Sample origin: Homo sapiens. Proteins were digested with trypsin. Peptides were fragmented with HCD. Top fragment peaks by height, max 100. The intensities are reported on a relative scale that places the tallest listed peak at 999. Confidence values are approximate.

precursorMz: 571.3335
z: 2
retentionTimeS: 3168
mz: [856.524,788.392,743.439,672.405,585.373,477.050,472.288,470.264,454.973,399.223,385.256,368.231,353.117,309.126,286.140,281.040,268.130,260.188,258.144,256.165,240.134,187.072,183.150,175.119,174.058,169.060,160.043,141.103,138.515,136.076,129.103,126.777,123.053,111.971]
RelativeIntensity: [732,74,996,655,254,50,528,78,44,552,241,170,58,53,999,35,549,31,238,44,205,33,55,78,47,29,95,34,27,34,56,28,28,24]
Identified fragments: {"175.119": "y1 +R", "385.256": "y3 +PL", "472.288": "y4 +S", "585.373": "y5 +L", "672.405": "y6 +S", "743.439": "y7 +A", "856.524": "y8 +L", "187.072": "b2 +[Acetyl]-GS", "286.140": "b3 +V", "399.223": "b4 +L", "470.264": "b5 +A", "368.231": "y3-NH3", "169.060": "b2-H2O", "268.130": "b3-H2O", "258.144": "a3"}
Shortlist:
#1 [Acetyl]-GSVLASLSPLR	0.99
Monoisotopic mass: 1140.6503 Da
Precursor mass error: +1.9 ppm
Matched intensity: 86%
Observed mass: 1140.652 Da